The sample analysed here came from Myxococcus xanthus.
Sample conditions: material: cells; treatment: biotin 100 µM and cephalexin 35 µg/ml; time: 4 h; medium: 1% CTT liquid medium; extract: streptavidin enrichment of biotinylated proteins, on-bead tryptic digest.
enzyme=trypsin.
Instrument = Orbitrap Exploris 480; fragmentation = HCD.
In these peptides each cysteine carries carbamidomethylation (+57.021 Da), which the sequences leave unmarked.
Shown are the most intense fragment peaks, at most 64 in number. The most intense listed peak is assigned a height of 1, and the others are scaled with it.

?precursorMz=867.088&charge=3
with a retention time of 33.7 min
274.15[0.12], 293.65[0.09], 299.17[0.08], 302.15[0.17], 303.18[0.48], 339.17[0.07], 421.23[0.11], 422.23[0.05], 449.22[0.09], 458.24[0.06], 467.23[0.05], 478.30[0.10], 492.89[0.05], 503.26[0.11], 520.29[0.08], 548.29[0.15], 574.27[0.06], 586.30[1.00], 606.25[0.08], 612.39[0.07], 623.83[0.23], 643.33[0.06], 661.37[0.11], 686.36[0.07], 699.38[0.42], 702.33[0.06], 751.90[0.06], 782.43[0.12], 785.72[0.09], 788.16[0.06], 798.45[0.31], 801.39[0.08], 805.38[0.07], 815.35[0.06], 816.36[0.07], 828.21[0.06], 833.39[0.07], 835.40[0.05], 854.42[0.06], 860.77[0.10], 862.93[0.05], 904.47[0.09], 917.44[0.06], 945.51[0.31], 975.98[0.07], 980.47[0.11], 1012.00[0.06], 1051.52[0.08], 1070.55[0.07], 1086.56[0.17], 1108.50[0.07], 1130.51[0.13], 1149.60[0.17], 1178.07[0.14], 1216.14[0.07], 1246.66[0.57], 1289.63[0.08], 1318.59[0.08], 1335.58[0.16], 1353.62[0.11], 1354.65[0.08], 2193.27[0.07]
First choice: QVAGFSQDFQGSTPGFFVIPADQR, probability 90%
Modified residues: none
Elemental formula: C118H171N31O36
Monoisotopic mass: 2598.2503 Da
Matched intensity: 58%
Backbone bonds with an ion: 11 of 23
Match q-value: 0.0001
Measured neutral mass: 2598.242 Da
Order not shown by the fragments: Q1-A3, G4-F5, S6-D8, F9-Q10, G11-T13, G15-F16, P20-D22, Q23-R24
Fragment matches: 303.18: y2; 586.30: y5; 293.65: y5^2; 699.38: y6; 798.45: y7; 945.51: y8; 1149.60: y10; 1246.66: y11; 623.83: y11^2; 299.17: b3; 503.26: b5; 833.39: b8; 1108.50: b10; 339.17: b4-17; 816.36: b8-17; 1335.58: b13-18; 302.15: int(PGF); 548.29: int(PGFFV); 661.37: int(PGFFVI)